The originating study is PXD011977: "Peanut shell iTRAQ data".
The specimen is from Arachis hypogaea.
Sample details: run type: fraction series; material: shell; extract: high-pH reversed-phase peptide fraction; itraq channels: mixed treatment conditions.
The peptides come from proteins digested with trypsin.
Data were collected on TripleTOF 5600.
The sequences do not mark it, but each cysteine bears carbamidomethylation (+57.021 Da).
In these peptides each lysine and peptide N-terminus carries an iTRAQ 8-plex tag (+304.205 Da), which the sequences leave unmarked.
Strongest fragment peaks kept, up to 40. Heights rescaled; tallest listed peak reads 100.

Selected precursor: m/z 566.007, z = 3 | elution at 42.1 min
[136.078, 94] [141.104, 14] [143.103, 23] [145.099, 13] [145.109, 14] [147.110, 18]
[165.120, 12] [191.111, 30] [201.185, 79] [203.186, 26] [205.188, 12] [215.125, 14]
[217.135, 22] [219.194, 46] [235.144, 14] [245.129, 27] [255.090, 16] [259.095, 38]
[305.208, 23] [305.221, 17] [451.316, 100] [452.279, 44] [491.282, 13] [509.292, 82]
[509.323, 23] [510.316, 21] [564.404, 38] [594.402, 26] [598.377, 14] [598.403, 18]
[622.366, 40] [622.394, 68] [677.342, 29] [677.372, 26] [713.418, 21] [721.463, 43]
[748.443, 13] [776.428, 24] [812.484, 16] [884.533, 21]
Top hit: FGIVYVDFK [very high]
Mods: only the fixed ones
Molecular formula: C69[13C]14H126N16[15N]2O19
Calculated monoisotopic mass: 1694.9857 Da
Cleavages seen: 7 of 8
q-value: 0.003
From protein: Beta-glucosidase (Ahy_B05g075276, A0A444Z0X0)
Taxon: Arachis hypogaea
Order taken from the database: G2-I3
Ion assignments:
m/z 136.078: imm Y
m/z 451.316: y1
m/z 452.279: b1
m/z 594.402: a3
m/z 598.377: y2
m/z 622.394: b3
m/z 713.418: y3
m/z 721.463: b4
m/z 812.484: y4
m/z 884.533: b5